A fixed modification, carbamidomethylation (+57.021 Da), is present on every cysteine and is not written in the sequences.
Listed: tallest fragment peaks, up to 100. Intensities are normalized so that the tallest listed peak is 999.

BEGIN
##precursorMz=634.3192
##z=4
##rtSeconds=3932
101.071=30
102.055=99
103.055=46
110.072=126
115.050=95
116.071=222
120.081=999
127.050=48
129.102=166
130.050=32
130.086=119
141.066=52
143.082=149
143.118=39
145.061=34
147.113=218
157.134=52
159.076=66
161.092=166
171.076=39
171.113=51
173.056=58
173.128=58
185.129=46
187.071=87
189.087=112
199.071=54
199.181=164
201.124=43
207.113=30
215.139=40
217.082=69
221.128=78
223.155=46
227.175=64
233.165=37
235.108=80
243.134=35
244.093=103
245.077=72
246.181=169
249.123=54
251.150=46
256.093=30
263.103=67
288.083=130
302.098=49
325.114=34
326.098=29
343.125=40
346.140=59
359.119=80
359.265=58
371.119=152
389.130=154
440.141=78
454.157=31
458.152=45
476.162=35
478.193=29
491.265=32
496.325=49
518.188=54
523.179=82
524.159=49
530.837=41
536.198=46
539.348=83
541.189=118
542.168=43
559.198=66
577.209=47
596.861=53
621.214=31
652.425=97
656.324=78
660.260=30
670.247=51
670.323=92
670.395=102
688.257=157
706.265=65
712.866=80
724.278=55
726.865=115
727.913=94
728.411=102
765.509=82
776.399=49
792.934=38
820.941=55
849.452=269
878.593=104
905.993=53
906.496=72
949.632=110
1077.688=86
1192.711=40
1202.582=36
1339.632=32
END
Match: STN[Deamidated]GDTFLGGEDFDQALLRHIVK [0.95]
Modified residues: deamidation on N3
Molecular formula: C111H172N30O38
Theoretical neutral mass: 2533.2449 Da
Mass error: +1.1 ppm
Intensity explained: 71%
Backbone bonds with an ion: 18 of 22
Taxon: Mus musculus
Observed mass: 2533.248 Da
Stretches of unproven order: S1-T2, N3-D5, G10-E11
Annotated peaks: 101.071 is imm Q, 102.055 is imm E, 110.072 is imm H, 115.050 is internal GG, 120.081 is imm F, 129.102 is y1-H2O, 130.086 is y1-NH3, 143.118 is internal LG-CO, 145.061 is internal N[Deamidated]G-CO, 147.113 is y1, 157.134 is internal AL-CO, 159.076 is internal GE-CO, 161.092 is a2, 171.076 is b2-H2O, 171.113 is internal LG, 173.056 is internal N[Deamidated]G, 185.129 is internal AL, 187.071 is internal GE, 189.087 is b2, 199.071 is internal TN[Deamidated]-H2O, 199.181 is internal LL-CO, 217.082 is internal TN[Deamidated], 221.128 is internal TF-CO, 223.155 is internal HI-CO, 227.175 is internal LL, 235.108 is internal DF-CO, 244.093 is internal DQ, 245.077 is internal ED, 246.181 is y2, 249.123 is internal TF, 251.150 is internal HI, 263.103 is internal DF, 288.083 is internal N[Deamidated]GD, 302.098 is internal GED, 343.125 is b4-H2O, 359.119 is internal GGED, 359.265 is y3, 389.130 is internal TN[Deamidated]GD, 458.152 is b5-H2O, 476.162 is b5, 496.325 is y4, 530.837 is y9-NH3++, 539.348 is y9++, 559.198 is b6-H2O, 577.209 is b6, 596.861 is y10++, 652.425 is y5, 670.395 is y11++, 706.265 is b7-H2O, 724.278 is b7, 727.913 is y12++, 728.411 is y12++ isotope, 765.509 is y6, 820.941 is y14++, 849.452 is y15++, 878.593 is y7, 905.993 is y16++, 906.496 is y16++ isotope, 949.632 is y8, 1077.688 is y9, 1192.711 is y10

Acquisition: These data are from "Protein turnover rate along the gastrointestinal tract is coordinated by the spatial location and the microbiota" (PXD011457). Organism of origin: Mus musculus. Recorded for this sample: treatment: germ-free. Proteins were cut into peptides with trypsin. MS2 fragmentation method: HCD.